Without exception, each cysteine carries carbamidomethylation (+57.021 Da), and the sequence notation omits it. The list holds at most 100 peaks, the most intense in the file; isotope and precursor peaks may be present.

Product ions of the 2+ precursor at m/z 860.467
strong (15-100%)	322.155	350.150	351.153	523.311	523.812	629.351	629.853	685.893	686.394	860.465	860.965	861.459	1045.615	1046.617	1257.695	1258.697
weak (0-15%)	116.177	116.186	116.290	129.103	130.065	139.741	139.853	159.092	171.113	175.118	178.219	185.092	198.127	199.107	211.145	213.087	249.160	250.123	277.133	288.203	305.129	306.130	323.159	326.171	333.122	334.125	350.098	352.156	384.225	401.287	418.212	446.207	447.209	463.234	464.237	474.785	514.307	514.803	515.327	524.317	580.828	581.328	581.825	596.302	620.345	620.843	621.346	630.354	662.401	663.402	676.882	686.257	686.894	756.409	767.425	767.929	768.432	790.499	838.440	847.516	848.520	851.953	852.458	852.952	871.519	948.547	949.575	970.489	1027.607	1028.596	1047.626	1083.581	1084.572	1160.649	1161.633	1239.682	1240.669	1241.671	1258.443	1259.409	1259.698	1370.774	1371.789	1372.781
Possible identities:
#1 WYIPDPTGKFNLIR (secure)
Modified residues: none; Elemental formula: C83H122N20O20; Monoisotopic mass: 1718.9144 Da; Share of listed intensity explained: 95%; Bonds covered: 13 of 13; Observed mass: 1718.919 Da
Annotated peaks: 175.118 y1; 288.203 y2; 401.287 y3; 515.327 y4; 662.401 y5; 790.499 y6; 847.516 y7; 474.785 y8 2+; 1045.615 y9; 523.311 y9 2+; 1160.649 y10; 580.828 y10 2+; 1257.695 y11; 629.351 y11 2+; 1370.774 y12; 685.893 y12 2+; 767.425 y13 2+; 350.150 b2; 463.234 b3; 1027.607 y9-H2O; 1028.596 y9-NH3; 514.307 y9-H2O 2+; 1239.682 y11-H2O; 1240.669 y11-NH3; 620.345 y11-H2O 2+; 620.843 y11-NH3 2+; 676.882 y12-H2O 2+; 322.155 a2; 851.953 prec-NH3 2+; 860.465 prec 2+; 171.113 internal PT-CO; 185.092 internal PD-CO; 199.107 internal PT; 211.145 internal IP; 213.087 internal PD; 326.171 internal IPD; 384.225 internal PTGK; 596.302 internal PDPTGK; 159.092 immonium W; 323.159 a2 isotope; 351.153 b2 isotope; 352.156 b2 2nd isotope; 464.237 b3 isotope; 514.803 y9-H2O 2+ isotope; 523.812 y9 2+ isotope; 524.317 y9 2+ 2nd isotope; 581.328 y10 2+ isotope; 581.825 y10 2+ 2nd isotope; 621.346 y11-NH3 2+ isotope; 629.853 y11 2+ isotope; 630.354 y11 2+ 2nd isotope; 663.402 y5 isotope; 686.394 y12 2+ isotope; 686.894 y12 2+ 2nd isotope; 767.929 y13 2+ isotope; 768.432 y13 2+ 2nd isotope; 848.520 y7 isotope; 852.458 prec-NH3 2+ isotope; 852.952 prec-NH3 2+ 2nd isotope; 860.965 prec 2+ isotope; 861.459 prec 2+ 2nd isotope; 1046.617 y9 isotope; 1047.626 y9 2nd isotope; 1241.671 y11-NH3 isotope; 1258.697 y11 isotope; 1259.698 y11 2nd isotope; 1371.789 y12 isotope; 1372.781 y12 2nd isotope

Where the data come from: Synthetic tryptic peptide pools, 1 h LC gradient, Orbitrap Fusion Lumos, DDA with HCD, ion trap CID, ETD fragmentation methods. Conditions of this sample: run type: standard; material: synthetic tryptic peptide pool. Fragmentation mode: HCD. The sample consists of synthetic peptides.